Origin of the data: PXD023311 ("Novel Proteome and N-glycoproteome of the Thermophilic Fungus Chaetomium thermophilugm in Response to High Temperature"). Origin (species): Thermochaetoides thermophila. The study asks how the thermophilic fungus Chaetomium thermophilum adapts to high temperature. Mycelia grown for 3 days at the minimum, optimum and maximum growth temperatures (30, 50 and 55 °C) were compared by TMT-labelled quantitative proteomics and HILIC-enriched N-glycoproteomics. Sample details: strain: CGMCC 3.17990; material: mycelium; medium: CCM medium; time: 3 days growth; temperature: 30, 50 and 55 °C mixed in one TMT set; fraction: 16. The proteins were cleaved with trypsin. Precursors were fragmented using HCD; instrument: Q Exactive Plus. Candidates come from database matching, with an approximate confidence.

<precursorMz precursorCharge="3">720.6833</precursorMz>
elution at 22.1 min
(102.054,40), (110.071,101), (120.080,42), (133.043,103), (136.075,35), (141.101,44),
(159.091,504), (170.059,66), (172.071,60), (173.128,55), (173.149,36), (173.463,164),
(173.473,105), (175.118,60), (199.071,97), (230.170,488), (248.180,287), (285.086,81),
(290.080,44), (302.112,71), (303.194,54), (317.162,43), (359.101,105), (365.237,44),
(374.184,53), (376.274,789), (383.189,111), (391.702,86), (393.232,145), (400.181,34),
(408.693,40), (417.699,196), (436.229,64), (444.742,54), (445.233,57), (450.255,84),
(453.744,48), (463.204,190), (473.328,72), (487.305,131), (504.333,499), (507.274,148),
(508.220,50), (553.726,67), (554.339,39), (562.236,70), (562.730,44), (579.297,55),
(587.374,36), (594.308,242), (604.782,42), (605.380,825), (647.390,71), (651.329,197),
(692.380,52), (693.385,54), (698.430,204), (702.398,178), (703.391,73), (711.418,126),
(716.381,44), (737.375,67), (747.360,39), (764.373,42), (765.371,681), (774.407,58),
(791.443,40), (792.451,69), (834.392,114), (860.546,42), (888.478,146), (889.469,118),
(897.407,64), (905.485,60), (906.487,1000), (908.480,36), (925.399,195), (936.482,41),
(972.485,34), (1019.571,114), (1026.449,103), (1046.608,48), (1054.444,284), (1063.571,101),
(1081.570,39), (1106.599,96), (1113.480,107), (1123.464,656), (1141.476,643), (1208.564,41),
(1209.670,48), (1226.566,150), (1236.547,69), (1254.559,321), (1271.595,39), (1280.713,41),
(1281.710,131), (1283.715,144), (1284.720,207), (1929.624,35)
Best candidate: [TMT6plex]-YGGSGNC[Carbamidomethyl]ESIWDTQK[TMT6plex]
Confidence: near certain, 99%
Molecular formula: C87[13C]8H144N22[15N]2O31S | Calculated monoisotopic mass: 2159.0359 Da | Precursor error: -3.6 ppm | Intensity explained: 67% | Bond coverage: 13 of 14 | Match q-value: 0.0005 | Protein: Uncharacterized protein (CTHT_0055110, G0SBX2) | Residues: 274-288 | Order not fixed by the main ion series: W11-D12
Fragment annotation: 102.054: imm E, 133.043: imm C(cam), 136.075: imm Y, 159.091: imm W, 172.071: internal GN, 230.170: whole tag, 290.080: internal C[Carbamidomethyl]E, 302.112: internal WD, 303.194: y3++, 365.237: a1, 376.274: y1, 393.232: b1, 444.742: y5-H2O++, 445.233: y5-NH3++, 450.255: b2, 453.744: y5++, 487.305: y2-NH3, 504.333: y2, 507.274: b3, 587.374: y3-H2O, 594.308: b4, 605.380: y3, 651.329: b5, 702.398: y4-H2O, 737.375: a6, 747.360: b6-H2O, 765.371: b6, 888.478: y5-H2O, 897.407: a7, 906.487: y5, 925.399: b7, 1019.571: y6, 1026.449: a8, 1054.444: b8, 1106.599: y7, 1113.480: a9, 1123.464: b9-H2O, 1141.476: b9, 1226.566: a10, 1236.547: b10-H2O, 1254.559: b10